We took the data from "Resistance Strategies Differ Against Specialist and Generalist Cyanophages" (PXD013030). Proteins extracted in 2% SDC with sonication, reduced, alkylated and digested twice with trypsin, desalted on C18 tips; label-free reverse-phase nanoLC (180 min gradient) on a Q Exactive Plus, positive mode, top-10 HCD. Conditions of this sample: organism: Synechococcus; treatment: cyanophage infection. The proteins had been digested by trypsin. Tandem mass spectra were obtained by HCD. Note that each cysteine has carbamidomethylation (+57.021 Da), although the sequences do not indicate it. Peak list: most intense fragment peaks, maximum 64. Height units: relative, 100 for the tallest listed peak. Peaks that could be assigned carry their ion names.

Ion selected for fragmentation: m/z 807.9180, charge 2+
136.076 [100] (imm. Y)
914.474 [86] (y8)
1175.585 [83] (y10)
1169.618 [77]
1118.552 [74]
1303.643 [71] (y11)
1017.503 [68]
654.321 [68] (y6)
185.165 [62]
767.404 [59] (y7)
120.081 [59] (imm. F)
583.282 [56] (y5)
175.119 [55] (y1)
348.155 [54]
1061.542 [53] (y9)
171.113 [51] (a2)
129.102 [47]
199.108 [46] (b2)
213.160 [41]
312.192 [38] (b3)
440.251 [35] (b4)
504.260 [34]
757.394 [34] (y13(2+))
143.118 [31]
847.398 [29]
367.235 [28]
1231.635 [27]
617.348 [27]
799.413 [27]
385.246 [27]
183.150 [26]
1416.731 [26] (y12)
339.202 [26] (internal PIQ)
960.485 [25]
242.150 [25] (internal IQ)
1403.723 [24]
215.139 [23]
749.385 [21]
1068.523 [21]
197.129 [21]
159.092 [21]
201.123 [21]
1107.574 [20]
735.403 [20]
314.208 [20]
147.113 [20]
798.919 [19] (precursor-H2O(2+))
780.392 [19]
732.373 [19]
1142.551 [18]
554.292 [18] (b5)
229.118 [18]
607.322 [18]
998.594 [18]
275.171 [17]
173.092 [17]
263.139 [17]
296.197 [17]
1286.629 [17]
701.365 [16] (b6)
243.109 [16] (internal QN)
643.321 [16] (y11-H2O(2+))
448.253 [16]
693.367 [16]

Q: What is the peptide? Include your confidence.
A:
* TPIQNFFLAGSYTR (99%)